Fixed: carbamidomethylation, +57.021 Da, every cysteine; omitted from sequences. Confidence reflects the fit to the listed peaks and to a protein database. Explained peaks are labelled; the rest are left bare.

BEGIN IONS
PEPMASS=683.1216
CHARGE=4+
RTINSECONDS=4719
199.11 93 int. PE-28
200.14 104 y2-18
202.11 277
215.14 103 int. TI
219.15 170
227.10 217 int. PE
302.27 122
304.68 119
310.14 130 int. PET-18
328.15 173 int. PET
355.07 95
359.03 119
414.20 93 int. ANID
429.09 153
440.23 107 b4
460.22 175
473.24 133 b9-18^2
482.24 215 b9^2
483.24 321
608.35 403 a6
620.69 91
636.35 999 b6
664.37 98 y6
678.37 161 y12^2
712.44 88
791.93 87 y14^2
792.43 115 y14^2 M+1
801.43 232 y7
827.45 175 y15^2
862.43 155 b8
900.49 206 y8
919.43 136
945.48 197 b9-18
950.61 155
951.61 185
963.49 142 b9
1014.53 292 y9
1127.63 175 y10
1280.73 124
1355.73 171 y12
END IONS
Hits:
#1 PREGPVPETIANIDLINVHELGFAK | 99%
Molecular formula: C123H197N33O37 | Calculated mass: 2728.4548 Da | Share of listed intensity explained: 68% | Cleavages seen: 12 of 24 | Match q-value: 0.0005 | Protein match: Uncharacterized protein (Esi_0246_0023, D7FT84) | Location: 212-236 | Organism: Ectocarpus siliculosus

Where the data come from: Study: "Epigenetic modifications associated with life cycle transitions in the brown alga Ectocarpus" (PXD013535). The sample material stems from Ectocarpus siliculosus. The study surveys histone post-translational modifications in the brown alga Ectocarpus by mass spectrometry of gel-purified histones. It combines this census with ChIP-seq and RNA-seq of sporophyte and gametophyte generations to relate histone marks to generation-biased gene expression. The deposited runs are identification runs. The sample: strain: Ec32; material: histones from isolated nuclei; extract: acid-extracted histones, SDS-PAGE gel band, protease digest. The digesting enzyme was trypsin. How were the spectra acquired? On Q Exactive HF-X, using HCD.